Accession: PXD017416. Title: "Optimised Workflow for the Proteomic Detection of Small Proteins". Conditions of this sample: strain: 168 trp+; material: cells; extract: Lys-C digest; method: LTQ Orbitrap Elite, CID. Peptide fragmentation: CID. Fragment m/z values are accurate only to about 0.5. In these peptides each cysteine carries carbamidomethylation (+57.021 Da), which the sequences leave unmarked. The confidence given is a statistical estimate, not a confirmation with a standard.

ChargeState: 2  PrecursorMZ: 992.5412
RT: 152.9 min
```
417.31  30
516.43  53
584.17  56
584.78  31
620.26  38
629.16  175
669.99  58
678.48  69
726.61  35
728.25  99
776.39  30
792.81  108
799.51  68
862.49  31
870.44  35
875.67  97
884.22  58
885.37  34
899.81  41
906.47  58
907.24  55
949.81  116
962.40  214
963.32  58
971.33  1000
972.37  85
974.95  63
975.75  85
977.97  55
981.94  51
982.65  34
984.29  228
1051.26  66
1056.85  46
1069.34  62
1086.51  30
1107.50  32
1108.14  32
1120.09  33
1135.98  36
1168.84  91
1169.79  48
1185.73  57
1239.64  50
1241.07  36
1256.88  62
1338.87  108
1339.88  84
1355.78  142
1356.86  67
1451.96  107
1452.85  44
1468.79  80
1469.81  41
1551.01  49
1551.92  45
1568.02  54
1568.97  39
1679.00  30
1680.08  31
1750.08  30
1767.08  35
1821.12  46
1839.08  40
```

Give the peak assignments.
417.31 [y4] | 516.43 [y5] | 799.51 [y8] | 792.81 [y15(2+)] | 870.44 [b7] | 1086.51 [b9] | 1185.73 [b10] | 1355.78 [b12] | 1468.79 [b13] | 1568.02 [b14] | 1767.08 [b16] | 982.65 [b8-NH3] | 1239.64 [b11-NH3] | 1679.00 [b15-NH3] | 971.33 [a8] | 629.16 [y6 or b11(2+)] | 728.25 [y14(2+) or y7] | 1356.86 [b12 M+1] | 1469.81 [b13 M+1] | 1568.97 [b14 M+1] | 1680.08 [b15-NH3 M+1]

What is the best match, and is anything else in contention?
[Carbamyl]-EVEEALRESVAVIVQAAK
Estimated confidence: strong, 85%
Also possible: another sequence or form (very weak, 15%)

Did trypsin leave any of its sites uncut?
Missed cleavages: 1; C-terminal to R7.

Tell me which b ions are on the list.
b7, b9, b10, b12, b13, b14 and b16.

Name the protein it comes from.
Cell shape-determining protein Mbl (mbl, P39751), residues 243 to 260.

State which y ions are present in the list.
y4, y5, y8 and y15.